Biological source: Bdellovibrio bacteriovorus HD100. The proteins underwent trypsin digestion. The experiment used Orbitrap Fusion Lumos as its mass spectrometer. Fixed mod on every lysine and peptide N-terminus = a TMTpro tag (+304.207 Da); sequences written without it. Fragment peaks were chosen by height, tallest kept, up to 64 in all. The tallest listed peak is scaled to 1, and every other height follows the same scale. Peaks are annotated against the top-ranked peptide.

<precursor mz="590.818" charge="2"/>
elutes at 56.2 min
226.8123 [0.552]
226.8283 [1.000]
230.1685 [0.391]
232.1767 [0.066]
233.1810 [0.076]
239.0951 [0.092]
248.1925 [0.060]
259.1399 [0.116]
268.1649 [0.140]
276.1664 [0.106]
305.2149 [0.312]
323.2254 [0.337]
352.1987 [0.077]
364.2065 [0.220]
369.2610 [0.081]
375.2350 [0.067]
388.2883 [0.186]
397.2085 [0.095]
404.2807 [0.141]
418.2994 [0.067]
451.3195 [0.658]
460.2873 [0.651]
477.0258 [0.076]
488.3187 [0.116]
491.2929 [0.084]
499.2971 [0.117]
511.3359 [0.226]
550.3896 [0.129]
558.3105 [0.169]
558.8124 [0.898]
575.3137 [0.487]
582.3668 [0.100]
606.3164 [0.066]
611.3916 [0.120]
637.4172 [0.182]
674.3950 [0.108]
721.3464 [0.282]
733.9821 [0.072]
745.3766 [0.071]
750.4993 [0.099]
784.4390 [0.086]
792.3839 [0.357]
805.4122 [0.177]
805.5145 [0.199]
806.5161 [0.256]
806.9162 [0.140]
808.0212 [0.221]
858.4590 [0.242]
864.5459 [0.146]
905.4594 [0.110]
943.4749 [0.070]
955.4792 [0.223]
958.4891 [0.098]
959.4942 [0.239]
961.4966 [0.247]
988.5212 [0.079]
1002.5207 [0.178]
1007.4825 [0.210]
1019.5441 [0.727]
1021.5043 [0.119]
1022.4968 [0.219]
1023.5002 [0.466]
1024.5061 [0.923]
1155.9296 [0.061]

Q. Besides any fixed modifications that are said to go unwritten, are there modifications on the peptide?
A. No, none.

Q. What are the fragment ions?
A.
| m/z | ion |
|---|---|
| 259.1399 | y2-NH3+ |
| 276.1664 | y2+ |
| 305.2149 | intact tag |
| 460.2873 | y4+ |
| 491.2929 | b1+ |
| 575.3137 | y5+ |
| 606.3164 | b2+ |
| 721.3464 | b3+ |
| 792.3839 | b4+ |
| 905.4594 | b5+ |

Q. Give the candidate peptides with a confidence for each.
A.
1. WDDAITR [0.98]

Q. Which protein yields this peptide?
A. Phosphatidate phosphatase APP1 catalytic domain-containing protein (Bd1959, Q6MLP8), residues 243 to 249.

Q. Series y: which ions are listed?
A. y2, y4 and y5.

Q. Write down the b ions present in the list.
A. b1, b2, b3, b4 and b5.